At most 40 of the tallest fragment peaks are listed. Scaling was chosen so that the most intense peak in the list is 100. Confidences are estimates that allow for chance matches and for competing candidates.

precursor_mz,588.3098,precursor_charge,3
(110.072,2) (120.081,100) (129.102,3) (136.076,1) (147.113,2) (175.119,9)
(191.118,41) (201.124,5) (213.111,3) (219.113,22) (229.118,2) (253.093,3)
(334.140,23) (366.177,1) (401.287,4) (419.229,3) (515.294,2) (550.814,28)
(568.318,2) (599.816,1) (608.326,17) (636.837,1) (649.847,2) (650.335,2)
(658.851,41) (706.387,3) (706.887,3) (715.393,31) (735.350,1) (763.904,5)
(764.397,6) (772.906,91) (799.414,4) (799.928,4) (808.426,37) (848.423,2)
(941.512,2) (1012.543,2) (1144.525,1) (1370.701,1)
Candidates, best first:
  FADLTDAASRNAELLR 99%
Modifications: none; Formula: C75H123N23O26; Calculated monoisotopic mass: 1761.9010 Da; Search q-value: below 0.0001; From protein: Glial fibrillary acidic protein (Gfap, P03995); Protein positions: 258-273; Protein's organism: Mus musculus; Measured neutral mass: 1761.908 Da; Order taken from the database: A8-E13
Peak identities:
ion	m/z
y_1	175.119
y_3	401.287
y_9++	515.294
y_10++	550.814
y_11++	608.326
y_12++	658.851
y_13++	715.393
y_14++	772.906
y_15++	808.426
b_2	219.113
b_3	334.140
y_8-NH3	941.512
y_11-NH3++	599.816
y_12-H2O++	649.847
y_12-NH3++	650.335
y_13-H2O++	706.387
y_14-H2O++	763.904
y_14-NH3++	764.397
y_15-H2O++	799.414
a_2	191.118
internal DL-CO	201.124
internal DL	229.118
F immonium	120.081
y_13-H2O++ isotope	706.887

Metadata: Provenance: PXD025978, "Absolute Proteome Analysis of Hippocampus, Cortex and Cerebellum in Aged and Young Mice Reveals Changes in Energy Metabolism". The sample comes from Mus musculus. Digest: trypsin. Fragmentation: HCD; instrument: Q Exactive HF.